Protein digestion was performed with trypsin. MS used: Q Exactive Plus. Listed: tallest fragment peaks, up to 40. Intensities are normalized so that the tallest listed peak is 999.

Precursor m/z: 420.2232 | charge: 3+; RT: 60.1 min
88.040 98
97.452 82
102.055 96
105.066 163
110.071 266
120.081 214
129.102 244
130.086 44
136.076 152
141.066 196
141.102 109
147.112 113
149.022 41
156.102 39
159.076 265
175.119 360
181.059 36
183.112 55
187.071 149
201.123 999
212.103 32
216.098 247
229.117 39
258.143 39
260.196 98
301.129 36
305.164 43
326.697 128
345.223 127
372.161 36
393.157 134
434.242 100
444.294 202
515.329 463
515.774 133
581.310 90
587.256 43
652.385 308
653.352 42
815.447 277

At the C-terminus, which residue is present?
Arginine, written R.

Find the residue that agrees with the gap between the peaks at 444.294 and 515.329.
They sit 71.035 apart, and that matches alanine (A) (residue mass 71.037).

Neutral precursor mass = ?
(m/z − 1.00728) × 3 = 1257.648 Da.

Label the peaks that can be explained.
ion	m/z
a2+	201.123
y5+	515.329
y1+	175.119
y6+	652.385
y7+	815.447
H immonium	110.071
int(SQ)	216.098
y4+	444.294
Y immonium	136.076
y9++	515.774
y6++	326.697
y3+	345.223
a1+	88.040
b2+	229.117
int(YH)	301.129

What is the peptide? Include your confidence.
1. DLSQYHAVAVR, probability 0.99